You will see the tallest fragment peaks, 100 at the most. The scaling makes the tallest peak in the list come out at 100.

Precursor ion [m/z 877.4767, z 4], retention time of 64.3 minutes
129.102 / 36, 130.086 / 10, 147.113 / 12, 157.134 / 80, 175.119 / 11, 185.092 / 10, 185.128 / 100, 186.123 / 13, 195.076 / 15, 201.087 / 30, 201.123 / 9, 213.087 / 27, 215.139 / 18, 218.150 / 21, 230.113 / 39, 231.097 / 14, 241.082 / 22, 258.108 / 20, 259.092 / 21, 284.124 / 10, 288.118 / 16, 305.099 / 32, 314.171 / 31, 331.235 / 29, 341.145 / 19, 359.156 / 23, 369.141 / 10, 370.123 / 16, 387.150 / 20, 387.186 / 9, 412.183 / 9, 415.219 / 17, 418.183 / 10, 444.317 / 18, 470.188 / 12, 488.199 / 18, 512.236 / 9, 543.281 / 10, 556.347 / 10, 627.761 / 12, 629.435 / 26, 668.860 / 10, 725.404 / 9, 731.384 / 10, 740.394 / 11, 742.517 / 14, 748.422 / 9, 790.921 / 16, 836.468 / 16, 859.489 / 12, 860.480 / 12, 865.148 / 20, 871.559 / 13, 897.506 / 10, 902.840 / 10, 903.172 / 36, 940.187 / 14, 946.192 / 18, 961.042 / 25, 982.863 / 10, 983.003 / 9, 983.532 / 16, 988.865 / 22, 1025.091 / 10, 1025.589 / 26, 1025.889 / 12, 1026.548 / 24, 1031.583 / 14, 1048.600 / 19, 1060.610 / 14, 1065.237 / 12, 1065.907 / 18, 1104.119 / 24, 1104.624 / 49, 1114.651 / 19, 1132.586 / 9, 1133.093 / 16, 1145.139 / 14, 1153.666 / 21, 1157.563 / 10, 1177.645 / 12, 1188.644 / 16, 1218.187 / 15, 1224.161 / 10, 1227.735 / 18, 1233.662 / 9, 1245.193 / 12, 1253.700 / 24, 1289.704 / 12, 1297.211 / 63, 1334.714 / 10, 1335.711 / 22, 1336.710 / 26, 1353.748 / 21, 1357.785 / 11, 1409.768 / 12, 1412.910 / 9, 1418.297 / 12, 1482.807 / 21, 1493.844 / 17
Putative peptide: LAETQEEISAEVSAKAEKVHELNEEIGKLLAK [probable, 90%]
Mods: none | Calculated monoisotopic mass: 3505.8516 Da | Precursor error: +7.4 ppm | Explained intensity: 63% | Cleavages seen: 24 of 31 | Protein match: Putative RNA-binding protein Luc7-like 1 (LUC7L, Q9NQ29)
Fragment annotation:
y1-H2O 129.102
y1-NH3 130.086
y1 147.113
a2 157.134
b2 185.128
GK internal 186.123
AE internal 201.087
y2-NH3 201.123
ET-H2O internal 213.087
y2 218.150
TQ internal 230.113
ET internal 231.097
EE-H2O internal 241.082
QE internal 258.108
EE internal 259.092
SAE internal 288.118
b3 314.171
y3 331.235
ETQ-H2O internal 341.145
ETQ internal 359.156
QEE-H2O internal 369.141
QEE internal 387.150
SAEV internal 387.186
b4 415.219
y4 444.317
ETQE internal 488.199
b5 543.281
y6 629.435
y7 742.517
y24(3+) 865.148
y8 871.559
y25(3+) 902.840
y17(2+) 961.042
y27(3+) 988.865
y18(2+) 1025.091
y19(2+) 1060.610
y29(3+) 1065.237
y20(2+) 1104.119
y20(2+) 13C 1104.624
y10 1114.651
y21-NH3(2+) 1145.139
y21(2+) 1153.666
y22(2+) 1218.187
y11 1227.735
y23-NH3(2+) 1245.193
y23(2+) 1253.700
y24(2+) 1297.211
y25(2+) 1353.748
y26-NH3(2+) 1409.768
y26(2+) 1418.297
y27(2+) 1482.807
y13 1493.844

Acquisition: The sample was taken from Homo sapiens. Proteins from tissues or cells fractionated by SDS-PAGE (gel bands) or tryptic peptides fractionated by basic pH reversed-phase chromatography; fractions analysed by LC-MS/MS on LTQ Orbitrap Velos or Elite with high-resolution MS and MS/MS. Conditions of this sample: clinical group: histologically normal; time: fetal; material: ovary; extract: basic reversed-phase peptide fractionation; method: basic reversed-phase fractionation, LTQ Orbitrap Elite; fraction: 15. The proteins had been digested by trypsin. Fragmentation method: HCD.